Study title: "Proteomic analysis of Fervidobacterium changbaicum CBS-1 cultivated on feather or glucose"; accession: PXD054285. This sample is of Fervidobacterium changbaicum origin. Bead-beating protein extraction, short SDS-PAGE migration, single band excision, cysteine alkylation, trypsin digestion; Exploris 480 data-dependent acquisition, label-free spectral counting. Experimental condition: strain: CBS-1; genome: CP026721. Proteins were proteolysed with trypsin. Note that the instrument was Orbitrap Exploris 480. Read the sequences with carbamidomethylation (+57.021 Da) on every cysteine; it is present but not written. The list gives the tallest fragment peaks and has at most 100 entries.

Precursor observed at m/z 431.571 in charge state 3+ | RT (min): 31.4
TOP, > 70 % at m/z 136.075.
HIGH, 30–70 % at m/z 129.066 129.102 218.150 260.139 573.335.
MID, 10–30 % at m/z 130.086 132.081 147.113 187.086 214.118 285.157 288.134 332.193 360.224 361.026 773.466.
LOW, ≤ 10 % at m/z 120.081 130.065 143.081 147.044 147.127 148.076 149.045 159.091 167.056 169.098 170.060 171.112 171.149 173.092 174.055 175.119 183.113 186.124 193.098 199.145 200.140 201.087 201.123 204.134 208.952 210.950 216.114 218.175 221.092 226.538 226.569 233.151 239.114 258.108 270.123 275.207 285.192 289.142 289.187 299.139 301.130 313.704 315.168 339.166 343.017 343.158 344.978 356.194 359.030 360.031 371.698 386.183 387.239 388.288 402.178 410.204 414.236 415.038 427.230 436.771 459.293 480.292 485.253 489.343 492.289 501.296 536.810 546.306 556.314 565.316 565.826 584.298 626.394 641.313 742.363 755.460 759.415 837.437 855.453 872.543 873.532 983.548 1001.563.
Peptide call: YGAEVFHTLKK
Confidence: very strong, 99%
Elemental formula: C61H93N15O16; Calculated monoisotopic mass: 1291.6925 Da; Explained intensity: 35%; Bonds covered: 10 of 10; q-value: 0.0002; From protein: Enolase (eno, A0ABX5QSN3); Residues: 182-192; Order not fixed by the main ion series: none
Annotation:
147.11  y1
275.21  y2
388.29  y3
489.34  y4
626.39  y5
313.70  y5 2+
773.47  y6
387.24  y6 2+
872.54  y7
436.77  y7 2+
1001.56  y8
501.30  y8 2+
536.81  y9 2+
565.32  y10 2+
221.09  b2
129.10  y1-H2O
130.09  y1-NH3
755.46  y6-H2O
983.55  y8-H2O
492.29  y8-H2O 2+
556.31  y10-H2O 2+
193.10  a2
258.11  internal GAE
386.18  internal FHT
480.29  internal HTLK
485.25  internal VFHT
120.08  imm F
136.08  imm Y